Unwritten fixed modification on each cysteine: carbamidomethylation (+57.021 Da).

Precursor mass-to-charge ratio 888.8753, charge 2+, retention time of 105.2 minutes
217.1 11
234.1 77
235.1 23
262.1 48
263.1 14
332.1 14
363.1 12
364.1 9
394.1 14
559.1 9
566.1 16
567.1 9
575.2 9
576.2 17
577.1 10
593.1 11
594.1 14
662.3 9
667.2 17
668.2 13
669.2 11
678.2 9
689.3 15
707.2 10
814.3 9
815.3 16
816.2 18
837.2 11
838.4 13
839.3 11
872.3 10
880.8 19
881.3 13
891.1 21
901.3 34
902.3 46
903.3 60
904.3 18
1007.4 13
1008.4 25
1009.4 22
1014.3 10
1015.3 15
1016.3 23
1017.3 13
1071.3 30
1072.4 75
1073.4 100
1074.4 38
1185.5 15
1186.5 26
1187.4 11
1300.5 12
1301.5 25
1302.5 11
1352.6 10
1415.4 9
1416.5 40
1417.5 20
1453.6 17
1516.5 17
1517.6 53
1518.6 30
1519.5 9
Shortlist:
#1 NFTDDLGLSM[Oxidation]TGDSCK 0.99
Modified residues: oxidation on M10
Mass error: +1.0 ppm
Explained intensity: 25%
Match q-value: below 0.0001
Measured neutral mass: 1775.736 Da
Order taken from the database: N1-F2, G12-D13, S14-K16
Assignments: y3 (394.1) | y5 (566.1) | y6 (667.2) | y7 (814.3) | y8 (901.3) | y9 (1014.3) | y10 (1071.3) | b2 (262.1) | b3 (363.1) | b5 (593.1) | b5-H2O (575.2) | b5-NH3 (576.2) | b6-NH3 (689.3) | b14-NH3 (1453.6) | a2 (234.1) | a6 (678.2)

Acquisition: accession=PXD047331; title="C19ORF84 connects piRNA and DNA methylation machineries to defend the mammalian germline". The material is from Mus musculus. Protease for the digest: trypsin. Instrument and fragmentation method: Orbitrap Fusion Lumos, HCD. MS2 resolution: low (0.5 m/z tolerance).